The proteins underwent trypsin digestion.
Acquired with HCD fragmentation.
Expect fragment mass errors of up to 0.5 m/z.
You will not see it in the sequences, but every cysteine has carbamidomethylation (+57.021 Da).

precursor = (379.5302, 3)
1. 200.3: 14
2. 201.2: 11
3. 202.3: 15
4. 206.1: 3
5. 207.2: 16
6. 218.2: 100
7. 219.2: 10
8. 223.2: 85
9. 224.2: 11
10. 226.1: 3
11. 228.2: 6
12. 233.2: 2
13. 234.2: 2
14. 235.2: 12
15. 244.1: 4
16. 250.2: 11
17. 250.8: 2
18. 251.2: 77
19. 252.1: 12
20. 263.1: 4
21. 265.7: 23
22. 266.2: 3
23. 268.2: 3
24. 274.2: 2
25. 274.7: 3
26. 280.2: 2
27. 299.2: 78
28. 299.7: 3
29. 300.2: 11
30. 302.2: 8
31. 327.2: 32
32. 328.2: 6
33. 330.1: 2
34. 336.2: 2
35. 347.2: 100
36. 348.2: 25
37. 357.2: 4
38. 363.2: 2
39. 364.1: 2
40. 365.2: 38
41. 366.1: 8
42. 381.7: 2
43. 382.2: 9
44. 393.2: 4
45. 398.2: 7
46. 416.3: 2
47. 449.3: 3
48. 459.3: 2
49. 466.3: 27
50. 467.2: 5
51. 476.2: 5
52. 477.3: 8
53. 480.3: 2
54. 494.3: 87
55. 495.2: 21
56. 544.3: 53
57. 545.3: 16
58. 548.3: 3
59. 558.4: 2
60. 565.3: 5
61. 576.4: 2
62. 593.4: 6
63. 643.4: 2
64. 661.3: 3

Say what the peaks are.
218.2 [y2], 544.3 [y4], 643.4 [y5], 251.2 [b2], 365.2 [b3], 494.3 [b4], 593.4 [b5], 200.3 [y2-H2O], 347.2 [b3-H2O], 476.2 [b4-H2O], 477.3 [b4-NH3], 223.2 [a2], 366.1 [b3 isotope], 495.2 [b4 isotope], 545.3 [y4 isotope]

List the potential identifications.
HINEVYYAK
P(correct): 0.95

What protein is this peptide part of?
Dual specificity tyrosine-phosphorylation-regulated kinase 1A (DYRK1A, Q13627), residues 106 to 114; the same sequence is also encoded elsewhere (other genes: 1).